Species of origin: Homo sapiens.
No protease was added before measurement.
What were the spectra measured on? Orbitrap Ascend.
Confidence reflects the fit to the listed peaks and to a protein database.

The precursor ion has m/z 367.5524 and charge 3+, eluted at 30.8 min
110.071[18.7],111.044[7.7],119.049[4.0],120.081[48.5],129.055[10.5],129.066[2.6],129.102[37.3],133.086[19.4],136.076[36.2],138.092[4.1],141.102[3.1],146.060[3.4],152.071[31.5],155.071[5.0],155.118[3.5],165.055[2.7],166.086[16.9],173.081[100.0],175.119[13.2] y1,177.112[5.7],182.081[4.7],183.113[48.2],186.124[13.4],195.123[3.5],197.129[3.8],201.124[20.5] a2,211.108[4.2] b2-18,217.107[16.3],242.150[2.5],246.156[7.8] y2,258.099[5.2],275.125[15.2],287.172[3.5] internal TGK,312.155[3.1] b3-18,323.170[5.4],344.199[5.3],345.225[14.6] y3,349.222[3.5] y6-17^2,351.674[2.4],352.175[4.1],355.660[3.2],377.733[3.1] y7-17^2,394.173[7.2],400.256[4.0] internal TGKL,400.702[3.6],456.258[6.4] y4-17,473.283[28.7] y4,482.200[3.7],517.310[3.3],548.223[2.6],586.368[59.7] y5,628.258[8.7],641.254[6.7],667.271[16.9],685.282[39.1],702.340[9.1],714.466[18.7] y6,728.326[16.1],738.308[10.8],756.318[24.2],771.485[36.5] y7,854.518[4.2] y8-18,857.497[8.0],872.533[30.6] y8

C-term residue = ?
Arginine (R).

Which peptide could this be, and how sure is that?
- EVTGKLQVAR (very high)

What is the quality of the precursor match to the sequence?
Calc. m/z 367.5523, error +0.4 ppm.

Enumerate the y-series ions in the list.
y1, y2, y3, y4, y5, y6, y7 and y8.